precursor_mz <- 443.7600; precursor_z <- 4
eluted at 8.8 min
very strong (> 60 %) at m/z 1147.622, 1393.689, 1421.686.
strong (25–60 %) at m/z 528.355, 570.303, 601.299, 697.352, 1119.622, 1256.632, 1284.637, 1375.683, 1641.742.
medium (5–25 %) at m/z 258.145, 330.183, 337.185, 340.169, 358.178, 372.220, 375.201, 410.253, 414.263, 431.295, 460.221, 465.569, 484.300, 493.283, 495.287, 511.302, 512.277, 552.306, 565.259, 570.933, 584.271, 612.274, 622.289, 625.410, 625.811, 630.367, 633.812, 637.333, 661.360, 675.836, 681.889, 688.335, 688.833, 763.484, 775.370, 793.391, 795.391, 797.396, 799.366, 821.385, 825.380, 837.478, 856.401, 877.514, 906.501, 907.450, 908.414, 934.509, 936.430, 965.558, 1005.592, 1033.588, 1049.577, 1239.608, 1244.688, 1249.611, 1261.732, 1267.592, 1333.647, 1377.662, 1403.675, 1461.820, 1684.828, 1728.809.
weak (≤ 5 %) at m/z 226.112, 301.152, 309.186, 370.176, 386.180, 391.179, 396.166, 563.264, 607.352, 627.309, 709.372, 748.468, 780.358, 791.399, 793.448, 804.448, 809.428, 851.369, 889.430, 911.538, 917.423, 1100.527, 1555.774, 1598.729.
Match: GRPVTPPRTANPPKKR (99%)
Modified residues: none; Formula: C77H134N28O20; Monoisotopic mass: 1771.0329 Da; Precursor mass error: -12.4 ppm; Explained intensity: 21%; Precursor neutral mass: 1771.011 Da; Order not shown by the fragments: G1-P3, P6-R8, T9-A10, K14-R16
Fragment matches:
  410.253 b4
  414.263 y3-NH3
  431.295 y3
  493.283 b5-H2O
  511.302 b5
  528.355 y4
  625.410 y5
  681.889 y12++
  793.448 y7-NH3
  911.538 y8
  1005.592 a10
  1033.588 b10
  1119.622 a11
  1147.622 b11
  1244.688 b12
  1261.732 y11
  1461.820 y13

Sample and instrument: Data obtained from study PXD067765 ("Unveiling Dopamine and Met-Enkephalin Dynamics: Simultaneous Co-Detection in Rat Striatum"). Biological source: Rattus norvegicus. The peptides went into the measurement without being digested by a protease. The peptides were measured on timsTOF Pro 2.